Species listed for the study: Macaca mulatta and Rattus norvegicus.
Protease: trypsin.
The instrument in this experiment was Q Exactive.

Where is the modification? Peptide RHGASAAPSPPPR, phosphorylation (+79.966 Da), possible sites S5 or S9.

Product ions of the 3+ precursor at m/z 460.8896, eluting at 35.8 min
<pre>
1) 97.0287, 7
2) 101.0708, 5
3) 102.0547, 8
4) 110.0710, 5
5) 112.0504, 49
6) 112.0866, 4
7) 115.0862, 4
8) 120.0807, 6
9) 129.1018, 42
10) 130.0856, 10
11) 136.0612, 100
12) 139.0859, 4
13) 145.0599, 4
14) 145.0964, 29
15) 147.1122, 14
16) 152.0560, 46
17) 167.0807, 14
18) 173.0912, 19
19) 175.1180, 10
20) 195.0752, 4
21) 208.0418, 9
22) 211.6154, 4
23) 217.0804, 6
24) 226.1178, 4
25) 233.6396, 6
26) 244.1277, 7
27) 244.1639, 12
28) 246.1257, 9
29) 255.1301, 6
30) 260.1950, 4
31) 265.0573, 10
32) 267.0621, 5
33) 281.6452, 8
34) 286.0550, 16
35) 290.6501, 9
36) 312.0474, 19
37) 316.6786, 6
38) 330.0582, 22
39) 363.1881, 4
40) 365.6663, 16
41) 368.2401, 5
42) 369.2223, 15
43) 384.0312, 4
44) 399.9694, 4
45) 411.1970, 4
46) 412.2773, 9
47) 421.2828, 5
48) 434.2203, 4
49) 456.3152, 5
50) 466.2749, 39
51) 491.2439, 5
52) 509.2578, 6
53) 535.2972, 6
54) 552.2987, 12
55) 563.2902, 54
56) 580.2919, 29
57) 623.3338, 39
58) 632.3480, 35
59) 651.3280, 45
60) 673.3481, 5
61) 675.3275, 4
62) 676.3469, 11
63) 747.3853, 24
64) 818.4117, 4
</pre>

The site is S9, that is, RHGASAAPS(ph)PPPR. Putting the modification on S9 matches y6++ at 365.6663, b6+ at 580.2919 and b7+ at 651.3280; putting it on S5 does not.

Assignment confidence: near certain, 99%
Fragment matches: imm(H) (110.0710), imm(R-NH3) (112.0866), y1+ (175.1180), b4++ (211.6154), y4++ (233.6396), b5-H2O++ (246.1257), b5++ (255.1301), b6-H2O++ (281.6452), b6++ (290.6501), y6-H3PO4++ (316.6786), y6++ (365.6663), y3+ (369.2223), y4+ (466.2749), b5-H2O+ (491.2439), b5+ (509.2578), y5-H3PO4+ (535.2972), a6+ (552.2987), b6+ (580.2919), a7+ (623.3338), y6-H3PO4+ (632.3480), b7+ (651.3280)